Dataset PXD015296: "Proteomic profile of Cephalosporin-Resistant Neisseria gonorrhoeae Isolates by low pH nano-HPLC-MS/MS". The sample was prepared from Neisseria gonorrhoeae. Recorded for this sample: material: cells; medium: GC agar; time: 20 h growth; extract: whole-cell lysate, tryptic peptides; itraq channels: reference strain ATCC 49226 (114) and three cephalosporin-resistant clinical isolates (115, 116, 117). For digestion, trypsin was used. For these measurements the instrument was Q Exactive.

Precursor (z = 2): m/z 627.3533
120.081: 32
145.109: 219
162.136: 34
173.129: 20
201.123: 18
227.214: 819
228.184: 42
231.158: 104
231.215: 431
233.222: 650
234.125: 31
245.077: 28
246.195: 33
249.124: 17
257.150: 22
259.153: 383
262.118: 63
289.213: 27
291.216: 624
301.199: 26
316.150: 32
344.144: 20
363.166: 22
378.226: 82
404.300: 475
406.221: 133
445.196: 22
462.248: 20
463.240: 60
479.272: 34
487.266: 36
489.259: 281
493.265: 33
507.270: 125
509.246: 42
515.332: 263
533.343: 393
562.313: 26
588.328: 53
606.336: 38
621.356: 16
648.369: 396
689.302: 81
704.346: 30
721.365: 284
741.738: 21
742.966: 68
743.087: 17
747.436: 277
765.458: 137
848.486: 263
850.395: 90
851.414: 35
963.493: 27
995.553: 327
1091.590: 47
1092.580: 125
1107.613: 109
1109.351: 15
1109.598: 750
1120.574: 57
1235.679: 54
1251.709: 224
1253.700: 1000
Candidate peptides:
1. (+144.10)-NFTVDELK(+144.10) - 99%
Annotation:
120.081: 32 Imm-F
145.109: 219 tag ion
162.136: 34 unassigned
173.129: 20 int(TV-CO)
201.123: 18 int(TV)
227.214: 819 unassigned
228.184: 42 unassigned
231.158: 104 a1+
231.215: 431 unassigned
233.222: 650 unassigned
234.125: 31 unassigned
245.077: 28 int(DE)
246.195: 33 unassigned
249.124: 17 int(FT)
257.150: 22 unassigned
259.153: 383 b1+
262.118: 63 unassigned
289.213: 27 unassigned
291.216: 624 y1+
301.199: 26 unassigned
316.150: 32 int(TVD)
344.144: 20 int(VDE)
363.166: 22 unassigned
378.226: 82 a2+
404.300: 475 y2+
406.221: 133 b2+
445.196: 22 int(TVDE)
462.248: 20 unassigned
463.240: 60 unassigned
479.272: 34 a3+
487.266: 36 unassigned
489.259: 281 b3-H2O+
493.265: 33 unassigned
507.270: 125 b3+
509.246: 42 unassigned
515.332: 263 y3-H2O+
533.343: 393 y3+
562.313: 26 unassigned
588.328: 53 b4-H2O+
606.336: 38 b4+
621.356: 16 unassigned
648.369: 396 y4+
689.302: 81 unassigned
704.346: 30 unassigned
721.365: 284 b5+
741.738: 21 unassigned
742.966: 68 unassigned
743.087: 17 unassigned
747.436: 277 y5+
765.458: 137 unassigned
848.486: 263 y6+
850.395: 90 unassigned
851.414: 35 unassigned
963.493: 27 b7+
995.553: 327 y7+
1091.590: 47 unassigned
1092.580: 125 unassigned
1107.613: 109 unassigned
1109.351: 15 unassigned
1109.598: 750 unassigned
1120.574: 57 unassigned
1235.679: 54 unassigned
1251.709: 224 unassigned
1253.700: 1000 precursor+